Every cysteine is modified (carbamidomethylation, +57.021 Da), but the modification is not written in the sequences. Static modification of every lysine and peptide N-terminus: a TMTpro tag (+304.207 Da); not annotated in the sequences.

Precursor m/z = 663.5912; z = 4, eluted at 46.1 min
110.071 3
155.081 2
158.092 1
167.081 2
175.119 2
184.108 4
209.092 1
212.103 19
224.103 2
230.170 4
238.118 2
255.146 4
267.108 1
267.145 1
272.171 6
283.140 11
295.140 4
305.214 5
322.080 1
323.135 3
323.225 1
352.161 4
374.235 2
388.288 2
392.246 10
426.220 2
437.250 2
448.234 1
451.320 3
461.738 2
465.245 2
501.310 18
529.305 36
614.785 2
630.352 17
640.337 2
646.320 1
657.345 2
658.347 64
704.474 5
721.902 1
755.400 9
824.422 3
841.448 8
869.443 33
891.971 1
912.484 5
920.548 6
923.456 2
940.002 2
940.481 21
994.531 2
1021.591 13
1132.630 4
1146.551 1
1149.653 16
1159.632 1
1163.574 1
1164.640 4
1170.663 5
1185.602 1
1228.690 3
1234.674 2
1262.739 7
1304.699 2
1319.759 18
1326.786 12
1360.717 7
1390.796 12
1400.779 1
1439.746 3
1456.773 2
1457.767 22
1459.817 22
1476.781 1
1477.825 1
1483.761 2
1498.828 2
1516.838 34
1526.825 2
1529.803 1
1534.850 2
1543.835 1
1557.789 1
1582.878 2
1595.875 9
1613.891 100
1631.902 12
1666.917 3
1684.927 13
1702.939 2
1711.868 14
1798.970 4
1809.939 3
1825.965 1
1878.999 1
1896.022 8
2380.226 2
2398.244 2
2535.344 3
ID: SHEPNAPGS(ph)AGIQTSEKPR
Reliability: confident
Precursor error: -0.2 ppm
Intensity explained: 77%
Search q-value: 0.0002
From protein: Mitotic deacetylase associated SANT domain protein (Mideas, E9Q2I4)
Location: 980-998
Taxon: Mus musculus
Measured neutral mass: 2650.336 Da
Residues whose order the peaks leave open: P7-G8, S15-E16
Peak labels: 1613.891 (y_13-H3PO4) | 658.347 (b_3) | 529.305 (b_2) | 1516.838 (y_12-H3PO4) | 869.443 (b_5) | 1459.817 (y_11-H3PO4) | 940.481 (b_6) | 212.103 (int. PN) | 501.310 (a_2) | 1319.759 (y_9) | 630.352 (a_3) | 1149.653 (y_7) | 1711.868 (y_13) | 1684.927 (y_14-H3PO4) | 1021.591 (y_6) | 1390.796 (y_10) | 283.140 (int. PNA) | 392.246 (b_1) | 755.400 (b_4) | 841.448 (a_5) | 1896.022 (y_16-H3PO4) | 1262.739 (y_8) | 272.171 (y_2) | 920.548 (y_5) | 912.484 (a_6) | 305.214 (intact tag) | 704.474 (y_3) | 1132.630 (y_7-NH3) | 1798.970 (y_15-H3PO4) | 255.146 (y_2-NH3) | 184.108 (int. PN-CO) | 110.071 (immonium H) | 175.119 (y_1) | 426.220 (b_5-H2O²⁺) | 461.738 (b_6-H2O²⁺) | 155.081 (int. PG) | 640.337 (b_3-H2O) | 923.456 (b_6-NH3) | 1557.789 (y_11) | 1163.574 (b_9-H3PO4) | 646.320 (b_11-H3PO4²⁺) | 322.080 (int. PGS(ph)) | 267.108 (int. HE) | 158.092 (y_1-NH3)

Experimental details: Material from Mus musculus was analysed. Cleaved with trypsin. Recorded on Orbitrap Fusion Lumos.